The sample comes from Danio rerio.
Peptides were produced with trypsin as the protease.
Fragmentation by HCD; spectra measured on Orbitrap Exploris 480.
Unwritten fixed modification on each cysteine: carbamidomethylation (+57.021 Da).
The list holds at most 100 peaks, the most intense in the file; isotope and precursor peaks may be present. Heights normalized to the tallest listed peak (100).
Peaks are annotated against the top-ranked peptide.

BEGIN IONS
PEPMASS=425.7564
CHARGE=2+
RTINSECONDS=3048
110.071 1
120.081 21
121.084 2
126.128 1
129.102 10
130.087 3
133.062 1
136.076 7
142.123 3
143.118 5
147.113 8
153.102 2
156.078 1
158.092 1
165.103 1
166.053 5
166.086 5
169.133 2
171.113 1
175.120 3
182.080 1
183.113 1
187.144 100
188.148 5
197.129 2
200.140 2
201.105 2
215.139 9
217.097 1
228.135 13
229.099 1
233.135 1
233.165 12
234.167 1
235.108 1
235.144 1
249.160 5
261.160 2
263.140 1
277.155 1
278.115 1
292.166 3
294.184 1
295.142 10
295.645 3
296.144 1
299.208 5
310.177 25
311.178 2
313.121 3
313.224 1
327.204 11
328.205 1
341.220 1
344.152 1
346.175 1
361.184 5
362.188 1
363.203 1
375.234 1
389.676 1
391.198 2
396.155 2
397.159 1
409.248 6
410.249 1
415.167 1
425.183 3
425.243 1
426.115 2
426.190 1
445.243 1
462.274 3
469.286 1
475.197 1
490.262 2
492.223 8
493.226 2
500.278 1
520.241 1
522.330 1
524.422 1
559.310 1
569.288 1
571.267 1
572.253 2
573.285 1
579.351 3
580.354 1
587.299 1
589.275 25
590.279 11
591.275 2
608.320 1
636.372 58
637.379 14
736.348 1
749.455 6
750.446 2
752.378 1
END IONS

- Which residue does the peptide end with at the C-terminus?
  Lysine (K)

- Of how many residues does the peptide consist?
  Residues: 8.

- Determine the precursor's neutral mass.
  849.498 Da [(m/z − 1.00728) × 2].

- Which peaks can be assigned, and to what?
  129.10 y1-H2O+ | 130.09 y1-NH3+ | 136.08 immonium Y | 143.12 int LG-CO | 147.11 y1+ | 171.11 int LG | 187.14 a2+ | 188.15 a2+ iso1 | 197.13 b2-H2O+ | 215.14 b2+ | 228.14 int LGG | 235.14 int VY-CO | 263.14 int VY | 292.17 y2-H2O+ | 310.18 y2+ | 311.18 y2+ iso1 | 327.20 int GGLV | 328.21 int GGLV iso1 | 341.22 int LGGL | 375.23 y7++ | 409.25 y3+ | 410.25 y3+ iso1 | 522.33 y4+ | 579.35 y5+ | 580.35 y5+ iso1 | 636.37 y6+ | 637.38 y6+ iso1 | 749.46 y7+

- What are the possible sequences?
  TLGGLVYK (99%)